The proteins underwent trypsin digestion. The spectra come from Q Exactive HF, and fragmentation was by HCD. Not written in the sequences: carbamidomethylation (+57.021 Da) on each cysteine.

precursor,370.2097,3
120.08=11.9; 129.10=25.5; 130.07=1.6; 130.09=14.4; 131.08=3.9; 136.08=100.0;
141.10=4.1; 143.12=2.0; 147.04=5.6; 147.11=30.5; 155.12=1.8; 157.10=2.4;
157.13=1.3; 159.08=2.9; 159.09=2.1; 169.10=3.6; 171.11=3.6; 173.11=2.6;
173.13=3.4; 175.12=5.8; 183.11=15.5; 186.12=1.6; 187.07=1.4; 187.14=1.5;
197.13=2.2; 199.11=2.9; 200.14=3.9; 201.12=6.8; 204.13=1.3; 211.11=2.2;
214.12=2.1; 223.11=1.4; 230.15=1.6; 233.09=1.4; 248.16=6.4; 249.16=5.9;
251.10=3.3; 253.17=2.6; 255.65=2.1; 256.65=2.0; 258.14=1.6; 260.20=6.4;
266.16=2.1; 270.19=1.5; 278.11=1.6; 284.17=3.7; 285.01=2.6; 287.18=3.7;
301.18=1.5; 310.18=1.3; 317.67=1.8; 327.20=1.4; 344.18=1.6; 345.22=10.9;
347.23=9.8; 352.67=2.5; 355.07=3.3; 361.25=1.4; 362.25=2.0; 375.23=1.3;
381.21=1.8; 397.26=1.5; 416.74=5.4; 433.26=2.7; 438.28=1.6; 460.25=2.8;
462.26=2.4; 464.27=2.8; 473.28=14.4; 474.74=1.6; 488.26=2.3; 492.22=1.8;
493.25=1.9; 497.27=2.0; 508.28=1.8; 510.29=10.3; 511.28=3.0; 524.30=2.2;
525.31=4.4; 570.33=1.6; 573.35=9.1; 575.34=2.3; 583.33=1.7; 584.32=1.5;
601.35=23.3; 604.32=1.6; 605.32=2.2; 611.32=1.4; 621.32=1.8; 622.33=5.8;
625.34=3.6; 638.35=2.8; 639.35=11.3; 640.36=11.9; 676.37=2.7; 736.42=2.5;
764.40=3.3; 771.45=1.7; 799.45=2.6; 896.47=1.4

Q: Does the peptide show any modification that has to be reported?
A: No.

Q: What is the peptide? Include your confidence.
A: YLRPAYPTK
Confidence: 99%

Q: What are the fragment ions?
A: 129.10 -> y1-H2O; 130.09 -> y1-NH3; 136.08 -> Y immonium; 141.10 -> int PA-CO; 147.11 -> y1; 169.10 -> int PA; 171.11 -> int PT-CO; 173.11 -> y3²⁺; 199.11 -> int PT; 230.15 -> y2-H2O; 248.16 -> y2; 249.16 -> a2; 256.65 -> b4-H2O²⁺; 270.19 -> int LR; 327.20 -> y3-H2O; 345.22 -> y3; 416.74 -> y7²⁺; 433.26 -> b3; 438.28 -> int LRPA; 464.27 -> y8-H2O²⁺; 473.28 -> y8²⁺; 488.26 -> int RPAY; 508.28 -> y4; 573.35 -> a5; 583.33 -> b5-H2O; 584.32 -> b5-NH3; 601.35 -> b5; 676.37 -> y6; 736.42 -> a6; 764.40 -> b6

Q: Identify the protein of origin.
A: Ectonucleotide pyrophosphatase/phosphodiesterase family member 3 (ENPP3, K7GMV8), residues 196 to 204; number of other genes with the same peptide: 15.

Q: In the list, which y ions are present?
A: y1, y2, y3, y4, y6, y7 and y8.

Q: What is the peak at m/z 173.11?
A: You are looking at y3²⁺ at m/z 173.11, which corresponds to the last 3 residues (PTK), charge 2+.